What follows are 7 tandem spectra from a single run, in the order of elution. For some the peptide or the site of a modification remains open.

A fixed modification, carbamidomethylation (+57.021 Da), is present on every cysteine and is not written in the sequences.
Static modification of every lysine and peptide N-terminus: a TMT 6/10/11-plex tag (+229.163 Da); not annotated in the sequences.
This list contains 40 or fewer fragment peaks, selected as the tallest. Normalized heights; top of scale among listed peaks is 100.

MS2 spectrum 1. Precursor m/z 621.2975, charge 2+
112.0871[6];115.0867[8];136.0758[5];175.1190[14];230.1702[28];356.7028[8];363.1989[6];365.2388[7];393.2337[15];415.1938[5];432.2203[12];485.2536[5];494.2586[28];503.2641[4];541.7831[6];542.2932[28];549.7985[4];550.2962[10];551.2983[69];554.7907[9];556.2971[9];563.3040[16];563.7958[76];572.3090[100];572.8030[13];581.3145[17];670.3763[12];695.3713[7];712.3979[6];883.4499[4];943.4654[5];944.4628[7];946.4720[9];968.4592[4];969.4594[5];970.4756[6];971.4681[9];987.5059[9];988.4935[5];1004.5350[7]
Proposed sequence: YYRS(+79.97)TSR
Match confidence: tentative
Runners-up: YYRSTS(+79.97)R (tentative)
What each peak is, taking the likeliest candidate:
112.0871 imm. R-NH3
136.0758 imm. Y
175.1190 y(1)
230.1702 intact tag
363.1989 y(3)
365.2388 a(1)
393.2337 b(1)
432.2203 y(4)-H3PO4
485.2536 b(6)-H3PO4^2
556.2971 b(2)
572.3090 p-H3PO4^2
695.3713 b(3)-NH3
712.3979 b(3)

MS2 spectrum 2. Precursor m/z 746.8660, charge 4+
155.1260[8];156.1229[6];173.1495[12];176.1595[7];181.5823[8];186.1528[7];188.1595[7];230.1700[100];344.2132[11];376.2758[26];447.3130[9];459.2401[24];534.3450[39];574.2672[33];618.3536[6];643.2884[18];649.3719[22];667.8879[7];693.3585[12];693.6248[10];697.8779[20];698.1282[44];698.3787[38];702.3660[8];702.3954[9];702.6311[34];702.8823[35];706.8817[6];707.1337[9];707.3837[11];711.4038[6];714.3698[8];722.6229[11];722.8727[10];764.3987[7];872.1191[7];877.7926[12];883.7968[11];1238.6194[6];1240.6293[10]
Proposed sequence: NDDS(+79.97)VKNGDS(+79.97)VKNDDSAK
Match confidence: firm
What each peak is:
230.1700 intact tag
344.2132 b(1)
376.2758 y(1)
447.3130 y(2)
459.2401 b(2)
534.3450 y(3)
574.2672 b(3)
618.3536 y(7)^2
643.2884 b(4)-H3PO4
649.3719 y(4)
667.8879 y(8)^2
693.3585 b(9)-H3PO4^2
702.3660 internal-KNDD
702.3954 y(9)-H3PO4^2
764.3987 y(5)

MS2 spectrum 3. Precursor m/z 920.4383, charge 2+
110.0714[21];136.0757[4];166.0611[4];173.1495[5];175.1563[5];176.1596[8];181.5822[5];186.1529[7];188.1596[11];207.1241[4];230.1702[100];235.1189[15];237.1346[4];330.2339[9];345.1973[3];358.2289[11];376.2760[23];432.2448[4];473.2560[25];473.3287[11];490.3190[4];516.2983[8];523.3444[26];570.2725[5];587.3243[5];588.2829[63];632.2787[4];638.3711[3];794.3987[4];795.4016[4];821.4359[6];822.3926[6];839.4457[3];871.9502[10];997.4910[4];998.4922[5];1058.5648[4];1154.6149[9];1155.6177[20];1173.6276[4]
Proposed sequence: QDDPHVS(+79.97)NDFK
Match confidence: firm
What each peak is:
110.0714 imm. H
207.1241 internal-PH-CO
230.1702 intact tag
235.1189 internal-PH
237.1346 internal-HV
330.2339 a(1)
358.2289 b(1)
376.2760 y(1)
473.2560 b(2)
523.3444 y(2)
570.2725 b(3)-H2O
588.2829 b(3)
638.3711 y(3)
794.3987 a(5)
795.4016 a(5) isotope
821.4359 y(5)-H3PO4
822.3926 b(5)
1154.6149 y(8)-H3PO4

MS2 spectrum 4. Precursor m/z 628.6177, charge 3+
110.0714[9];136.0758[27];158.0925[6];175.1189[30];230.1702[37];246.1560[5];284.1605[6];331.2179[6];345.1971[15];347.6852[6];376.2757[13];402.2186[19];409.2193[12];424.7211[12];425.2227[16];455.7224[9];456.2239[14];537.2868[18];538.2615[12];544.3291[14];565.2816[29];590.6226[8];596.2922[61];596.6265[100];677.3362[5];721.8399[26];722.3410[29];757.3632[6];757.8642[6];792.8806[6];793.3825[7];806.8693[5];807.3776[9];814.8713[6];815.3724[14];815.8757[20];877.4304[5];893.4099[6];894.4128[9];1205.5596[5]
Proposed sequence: DGYLS(+79.97)ESEREYAR
Match confidence: firm
What each peak is:
136.0758 imm. Y
158.0925 y(1)-NH3
175.1189 y(1)
230.1702 intact tag
246.1560 y(2)
345.1971 b(1)
347.6852 y(5)^2
402.2186 b(2)
409.2193 y(3)
455.7224 y(7)^2
537.2868 a(3)
538.2615 y(4)
565.2816 b(3)
677.3362 y(5)-NH3
893.4099 y(7)-NH3

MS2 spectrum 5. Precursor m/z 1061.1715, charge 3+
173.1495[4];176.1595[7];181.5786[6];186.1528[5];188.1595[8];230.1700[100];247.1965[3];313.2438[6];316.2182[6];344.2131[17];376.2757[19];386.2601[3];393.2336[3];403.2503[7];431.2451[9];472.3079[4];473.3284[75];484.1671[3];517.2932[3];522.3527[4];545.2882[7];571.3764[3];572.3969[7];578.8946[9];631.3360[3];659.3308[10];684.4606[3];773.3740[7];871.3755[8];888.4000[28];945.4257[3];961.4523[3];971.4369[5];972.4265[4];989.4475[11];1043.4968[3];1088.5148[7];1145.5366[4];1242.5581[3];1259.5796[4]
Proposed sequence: NSNNNDTVGNSS(+79.97)S(+79.97)TEDINKVPK
Match confidence: speculative
Runners-up: NSNNNDTVGNS(+79.97)S(+79.97)STEDINKVPK (speculative); NSNNNDTVGNS(+79.97)SS(+79.97)TEDINKVPK (speculative); NSNNNDTVGNSS(+79.97)ST(+79.97)EDINKVPK (speculative)
What each peak is, taking the likeliest candidate:
230.1700 intact tag
316.2182 a(1)
344.2131 b(1)
376.2757 y(1)
403.2503 a(2)
431.2451 b(2)
472.3079 internal-NK
473.3284 y(2)
517.2932 a(3)
522.3527 y(5)^2
545.2882 b(3)
571.3764 internal-NKV
572.3969 y(3)
578.8946 y(6)^2
631.3360 a(4)
659.3308 b(4)
684.4606 internal-INKV
773.3740 b(5)
871.3755 b(6)-NH3
888.4000 b(6)
961.4523 a(7)
971.4369 b(7)-H2O
972.4265 b(7)-NH3
989.4475 b(7)
1088.5148 b(8)
1145.5366 b(9)
1242.5581 b(10)-NH3
1259.5796 b(10)

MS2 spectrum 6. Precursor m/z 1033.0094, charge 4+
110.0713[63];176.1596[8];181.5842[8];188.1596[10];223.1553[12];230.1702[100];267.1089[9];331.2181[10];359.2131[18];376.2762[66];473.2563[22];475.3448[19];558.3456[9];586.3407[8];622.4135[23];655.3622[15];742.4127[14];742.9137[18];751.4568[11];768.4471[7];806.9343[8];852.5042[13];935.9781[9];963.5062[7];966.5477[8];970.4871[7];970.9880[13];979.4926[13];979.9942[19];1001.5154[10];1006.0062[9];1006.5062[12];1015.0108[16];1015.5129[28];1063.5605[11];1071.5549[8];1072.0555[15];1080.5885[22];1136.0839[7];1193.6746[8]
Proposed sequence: ENIS(+79.97)IEKNDEEESAIQNTSEHINNTEFVK
Match confidence: firm
What each peak is:
110.0713 imm. H
230.1702 intact tag
267.1089 internal-EH
331.2181 a(1)
359.2131 b(1)
376.2762 y(1)
473.2563 b(2)
475.3448 y(2)
558.3456 a(3)
586.3407 b(3)
622.4135 y(3)
655.3622 b(4)-H3PO4
742.4127 b(9)-H3PO4^2
742.9137 b(9)-H3PO4^2 isotope
751.4568 y(4)
768.4471 b(5)-H3PO4
806.9343 b(10)-H3PO4^2
852.5042 y(5)
935.9781 b(12)-H3PO4^2
966.5477 y(6)
979.4926 b(13)-H3PO4^2
979.9942 b(13)-H3PO4^2 isotope
1015.0108 b(14)-H3PO4^2
1015.5129 b(14)-H3PO4^2 isotope
1063.5605 y(7)-NH3
1071.5549 b(15)-H3PO4^2
1072.0555 y(17)-H2O^2
1080.5885 y(7)
1193.6746 y(8)

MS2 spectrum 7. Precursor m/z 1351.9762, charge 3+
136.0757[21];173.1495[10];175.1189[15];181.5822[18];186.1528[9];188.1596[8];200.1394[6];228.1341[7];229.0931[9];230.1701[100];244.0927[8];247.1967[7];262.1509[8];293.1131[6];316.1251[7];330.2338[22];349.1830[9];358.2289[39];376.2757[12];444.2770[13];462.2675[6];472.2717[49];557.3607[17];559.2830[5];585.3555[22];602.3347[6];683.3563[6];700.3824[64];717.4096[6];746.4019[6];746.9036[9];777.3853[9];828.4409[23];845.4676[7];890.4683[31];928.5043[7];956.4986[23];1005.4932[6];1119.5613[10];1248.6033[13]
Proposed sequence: QNIDQQYEINNSYDVIS(+79.97)NDKEDISNNLSSR
Match confidence: tentative
Runners-up: QNIDQQYEINNS(+79.97)YDVISNDKEDISNNLSSR (speculative); QNIDQQYEINNSY(+79.97)DVISNDKEDISNNLSSR (speculative)
What each peak is, taking the likeliest candidate:
136.0757 imm. Y
175.1189 y(1)
200.1394 internal-NI-CO
228.1341 internal-NI
229.0931 internal-NN
230.1701 intact tag
244.0927 internal-DQ
262.1509 y(2)
293.1131 internal-YE
316.1251 internal-NNS
330.2338 a(1)
349.1830 y(3)
358.2289 b(1)
444.2770 a(2)
462.2675 y(4)
472.2717 b(2)
557.3607 a(3)
559.2830 y(5)-NH3
585.3555 b(3)
602.3347 internal-DKE
683.3563 b(4)-NH3
700.3824 b(4)
746.4019 y(11)^2
746.9036 y(11)^2 isotope
777.3853 y(7)
828.4409 b(5)
890.4683 y(8)
928.5043 a(6)
956.4986 b(6)
1005.4932 y(9)
1119.5613 b(7)
1248.6033 b(8)

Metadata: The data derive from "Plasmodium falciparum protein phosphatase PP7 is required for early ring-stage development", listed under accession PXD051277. The biological source of the sample is Plasmodium falciparum 3D7. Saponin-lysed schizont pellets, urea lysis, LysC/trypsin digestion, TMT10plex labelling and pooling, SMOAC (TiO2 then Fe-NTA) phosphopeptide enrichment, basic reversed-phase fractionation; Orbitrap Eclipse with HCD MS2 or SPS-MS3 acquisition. Sample details: strain: 3D7 DiCre PP7-HA:loxP; material: schizonts (saponin-lysed parasite pellet); medium: RPMI 1640 with Albumax II in human erythrocytes; extract: SMOAC phosphopeptide enrichment, basic reversed-phase fractionation; tmt channels: vehicle (DMSO) vs rapamycin-induced PP7 disruption, 5 each; fraction: fraction 4. Digest: trypsin. The measurements used Orbitrap Eclipse as the mass spectrometer and HCD for fragmentation.